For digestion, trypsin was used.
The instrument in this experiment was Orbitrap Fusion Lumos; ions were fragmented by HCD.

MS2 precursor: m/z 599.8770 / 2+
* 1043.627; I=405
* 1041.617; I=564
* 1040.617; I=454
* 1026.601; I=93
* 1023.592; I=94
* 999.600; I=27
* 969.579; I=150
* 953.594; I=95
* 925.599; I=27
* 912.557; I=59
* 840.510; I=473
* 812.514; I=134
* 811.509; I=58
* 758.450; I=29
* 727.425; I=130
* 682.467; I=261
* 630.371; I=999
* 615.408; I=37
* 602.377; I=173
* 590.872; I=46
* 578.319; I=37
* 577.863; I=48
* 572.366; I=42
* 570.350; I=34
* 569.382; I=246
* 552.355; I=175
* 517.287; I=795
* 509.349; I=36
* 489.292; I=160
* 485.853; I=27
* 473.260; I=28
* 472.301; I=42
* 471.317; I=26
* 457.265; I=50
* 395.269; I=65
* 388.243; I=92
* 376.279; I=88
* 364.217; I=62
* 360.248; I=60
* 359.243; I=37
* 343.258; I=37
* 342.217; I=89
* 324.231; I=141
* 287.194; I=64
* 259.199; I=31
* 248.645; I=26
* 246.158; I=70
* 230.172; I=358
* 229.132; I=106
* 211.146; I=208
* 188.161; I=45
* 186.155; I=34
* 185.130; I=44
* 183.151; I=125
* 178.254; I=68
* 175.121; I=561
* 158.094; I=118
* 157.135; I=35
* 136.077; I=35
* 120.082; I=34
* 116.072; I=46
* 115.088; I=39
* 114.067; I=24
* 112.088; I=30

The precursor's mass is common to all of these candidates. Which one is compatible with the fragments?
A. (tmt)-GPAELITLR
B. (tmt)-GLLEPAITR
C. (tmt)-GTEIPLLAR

Answer: C ((tmt)-GTEIPLLAR). How many b and y ions match? 4 for A, 3 for B and 14 for C.

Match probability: 0.99
Annotated peaks: [(175.121, "y1"), (246.158, "y2"), (359.243, "y3"), (569.382, "y5"), (682.467, "y6"), (811.509, "y7"), (912.557, "y8"), (287.194, "b1"), (388.243, "b2"), (517.287, "b3"), (630.371, "b4"), (727.425, "b5"), (840.510, "b6"), (953.594, "b7"), (158.094, "y1-17"), (229.132, "y2-17"), (342.217, "y3-17"), (552.355, "y5-17"), (259.199, "a1"), (360.248, "a2"), (489.292, "a3"), (602.377, "a4"), (812.514, "a6"), (925.599, "a7"), (590.872, "p-18^2+"), (157.135, "int(LA-28)"), (183.151, "int(IP-28)"), (185.130, "int(LA)"), (211.146, "int(IP)"), (324.231, "int(IPL)"), (395.269, "int(PLLA)"), (112.088, "imm. R-17"), (230.172, "intact tag")]